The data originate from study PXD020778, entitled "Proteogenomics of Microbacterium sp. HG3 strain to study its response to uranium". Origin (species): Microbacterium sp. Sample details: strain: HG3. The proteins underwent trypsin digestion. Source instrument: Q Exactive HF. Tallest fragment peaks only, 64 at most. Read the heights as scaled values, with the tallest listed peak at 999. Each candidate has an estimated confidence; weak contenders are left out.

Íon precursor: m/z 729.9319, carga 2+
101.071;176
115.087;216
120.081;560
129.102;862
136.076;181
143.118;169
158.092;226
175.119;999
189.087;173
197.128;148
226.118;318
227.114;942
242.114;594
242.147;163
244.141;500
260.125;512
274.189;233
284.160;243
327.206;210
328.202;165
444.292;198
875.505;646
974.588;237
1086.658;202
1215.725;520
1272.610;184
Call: SRIQVFQGVVIGR - 90%
Mods: none
Formula: C65H111N21O17
Intensity explained: 54%
Bonds covered: 5 of 12
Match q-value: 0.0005
Residues whose order the peaks leave open: S1-R2, I3-Q4, F6-V9, V10-G12
Identified fragments:
  175.119 y1
  227.114 b2-17
  875.505 y8
  120.081 imm F
  1215.725 y11
  244.141 b2
  974.588 y9
  158.092 y1-17
  444.292 y4
  101.071 imm Q
  328.202 y3-17